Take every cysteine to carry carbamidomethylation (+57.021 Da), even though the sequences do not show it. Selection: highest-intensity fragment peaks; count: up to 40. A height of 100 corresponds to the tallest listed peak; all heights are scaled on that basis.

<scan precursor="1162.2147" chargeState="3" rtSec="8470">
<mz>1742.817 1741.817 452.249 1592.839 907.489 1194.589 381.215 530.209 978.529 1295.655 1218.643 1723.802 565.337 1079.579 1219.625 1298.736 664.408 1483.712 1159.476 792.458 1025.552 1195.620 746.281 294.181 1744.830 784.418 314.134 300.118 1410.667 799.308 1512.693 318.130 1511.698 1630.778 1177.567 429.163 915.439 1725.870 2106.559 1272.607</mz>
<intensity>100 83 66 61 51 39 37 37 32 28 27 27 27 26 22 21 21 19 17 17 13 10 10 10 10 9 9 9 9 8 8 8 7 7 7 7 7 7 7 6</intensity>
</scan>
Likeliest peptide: [Carbamyl]-SGLVTFQAFIDFMSRETTDTDTADQVIASFK [good]
Modifications: carbamylation on the N-terminus; Monoisotopic mass: 3483.6504 Da; Precursor error: -8.1 ppm; Matched intensity: 69%; Cleavages seen: 14 of 30; Taxon: Homo sapiens; Precursor neutral mass: 3483.622 Da; Order taken from the database: S1-R15, E16-T17, F30-K31
Identified fragments:
  294.181 y2
  300.118 internal-TTD-H2O
  318.130 internal-TTD
  381.215 y3
  452.249 y4
  565.337 y5
  664.408 y6
  792.458 y7
  907.489 y8
  978.529 y9
  1079.579 y10
  1177.567 y11-NH3
  1194.589 y11
  1295.655 y12
  1410.667 y13
  1483.712 b13-NH3
  1511.698 y14
  1512.693 y14 13C
  1723.802 y16-H2O
  1725.870 b15-H2O
  1741.817 y16
  1742.817 y16 13C

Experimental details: The biological source of the sample is Homo sapiens. Sample details: material: colon mucosa biopsy; clinical group: rheumatoid arthritis, gastrointestinal healthy; method: label-free LC-MS/MS, Q Exactive Plus, positive DDA. For these spectra the fragmentation method was HCD.